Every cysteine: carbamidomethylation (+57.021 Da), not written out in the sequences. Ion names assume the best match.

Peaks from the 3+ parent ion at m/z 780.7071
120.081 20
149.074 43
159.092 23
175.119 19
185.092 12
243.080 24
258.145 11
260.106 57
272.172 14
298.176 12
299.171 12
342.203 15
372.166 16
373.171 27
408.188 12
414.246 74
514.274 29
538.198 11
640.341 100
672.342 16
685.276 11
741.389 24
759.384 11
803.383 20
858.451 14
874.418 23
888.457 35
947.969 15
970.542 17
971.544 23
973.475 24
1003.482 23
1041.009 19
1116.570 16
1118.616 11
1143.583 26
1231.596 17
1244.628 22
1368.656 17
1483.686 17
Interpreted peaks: 175.119 -> y(1) +R, 414.246 -> y(4) +PAA, 640.341 -> y(6) +PE, 741.389 -> y(7) +T, 888.457 -> y(8) +F, 1003.482 -> y(9) +D, 1116.570 -> y(10) +L, 1231.596 -> y(11) +D, 1368.656 -> y(12) +H, 1483.686 -> y(13) +D, 947.969 -> y(17)++, 1041.009 -> y(18)++ +W, 260.106 -> b(2) +MQ, 243.080 -> b(2)-NH3, 299.171 -> internal-GQL, 342.203 -> internal-LLD, 372.166 -> internal-QWG, 120.081 -> imm F, 159.092 -> imm W
Peptide: MQWGQLLDHDLDFTPEPAAR [near certain]
PTMs: none
Bond coverage: 12 of 19
From protein: Myeloperoxidase (MPO, P05164)
Species: Homo sapiens
Termini: one end was not made by the enzyme
Residues whose order the peaks leave open: M1-Q2, G4-L7, P15-E16, P17-A19

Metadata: The analysed material came from Homo sapiens. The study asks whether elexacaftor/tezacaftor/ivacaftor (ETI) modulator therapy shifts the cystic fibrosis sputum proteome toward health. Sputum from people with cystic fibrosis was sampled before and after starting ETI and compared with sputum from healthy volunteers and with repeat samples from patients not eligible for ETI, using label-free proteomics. The sample: material: sputum. Proteolysis was carried out with trypsin. Mass spectrometer: Q Exactive HF.